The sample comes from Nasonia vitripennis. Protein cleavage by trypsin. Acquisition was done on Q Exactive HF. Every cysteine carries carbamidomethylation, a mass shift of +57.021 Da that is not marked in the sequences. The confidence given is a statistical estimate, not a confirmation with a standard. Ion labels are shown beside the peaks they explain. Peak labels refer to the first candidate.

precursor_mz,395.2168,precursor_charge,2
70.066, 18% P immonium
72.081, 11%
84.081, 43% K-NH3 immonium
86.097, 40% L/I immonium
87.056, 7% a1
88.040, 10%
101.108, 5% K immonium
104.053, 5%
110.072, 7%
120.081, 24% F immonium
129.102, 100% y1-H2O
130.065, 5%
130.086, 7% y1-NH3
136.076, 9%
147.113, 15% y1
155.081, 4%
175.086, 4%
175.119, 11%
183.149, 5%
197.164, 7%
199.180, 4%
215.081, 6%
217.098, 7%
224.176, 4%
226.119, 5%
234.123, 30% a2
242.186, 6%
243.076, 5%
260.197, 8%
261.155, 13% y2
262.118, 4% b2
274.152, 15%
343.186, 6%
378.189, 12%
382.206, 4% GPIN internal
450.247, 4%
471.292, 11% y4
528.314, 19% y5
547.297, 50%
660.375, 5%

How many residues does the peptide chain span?
7 residues in total.

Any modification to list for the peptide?
The answer is no.

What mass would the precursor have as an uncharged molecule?
788.419 Da = 2 × (m/z − 1.00728).

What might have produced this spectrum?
{"NFGPINK": 0.99}

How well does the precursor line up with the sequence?
The calculated m/z comes out at 395.2163, for an error of +1.2 ppm.

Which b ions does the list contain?
b2.